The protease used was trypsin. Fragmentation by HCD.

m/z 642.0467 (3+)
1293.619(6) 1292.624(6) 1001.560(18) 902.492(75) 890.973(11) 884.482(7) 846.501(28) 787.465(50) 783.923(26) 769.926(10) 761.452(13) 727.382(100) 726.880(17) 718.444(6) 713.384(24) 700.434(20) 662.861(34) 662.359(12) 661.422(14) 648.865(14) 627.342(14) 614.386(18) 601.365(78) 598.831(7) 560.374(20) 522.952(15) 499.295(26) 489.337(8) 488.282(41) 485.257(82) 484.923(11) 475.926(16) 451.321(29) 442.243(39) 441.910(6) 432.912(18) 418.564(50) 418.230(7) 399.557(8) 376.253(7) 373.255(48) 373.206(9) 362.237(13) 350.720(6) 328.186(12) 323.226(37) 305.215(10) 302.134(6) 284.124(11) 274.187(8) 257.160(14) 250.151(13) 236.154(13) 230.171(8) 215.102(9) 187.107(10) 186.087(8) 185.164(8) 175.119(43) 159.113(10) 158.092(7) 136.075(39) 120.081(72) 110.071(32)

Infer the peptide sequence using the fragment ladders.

With a charge of 3+, the precursor at m/z 642.0467 amounts to 1923.118 Da as a neutral molecule.

The y ions, taken from the C-terminus, build up from water plus a proton (19.018):
y1 451.321: +432.303 = K(+304.21)
y2 614.386: +163.065 = Y
y3 761.452: +147.066 = F
The whole peptide (MH+) lies 1162.67 above the last y ion, matching an unresolved gap

b ions: N-terminus first, starting mass one proton (1.007):
b1 376.253: +375.246 = A with the terminal +304.21
b2 489.337: +113.084 = L/I
b3 560.374: +71.037 = A
b4 661.422: +101.048 = T
b5 718.444: +57.022 = G
b6 846.501: +128.057 = Q

The complement of y 761.452 lies 317.18 from b 846.501: an unresolved gap

These steps get as far as [+304.2071]-ALATGQ[gap 317.18]FYK[+304.2071], leaving the gaps open. Read L as L or I.

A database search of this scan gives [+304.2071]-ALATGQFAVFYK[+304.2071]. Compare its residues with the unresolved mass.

317.18: FAV, 317.174 by calculation
Calculated mass 1923.112 Da; observed 1923.118 Da.

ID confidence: confident
Annotated peaks: 120.081 F immonium, 136.075 Y immonium, 305.215 tag ion, 376.253 b1, 451.321 y1, 489.337 b2, 560.374 b3, 614.386 y2, 661.422 b4, 700.434 b5-H2O, 718.444 b5, 761.452 y3, 846.501 b6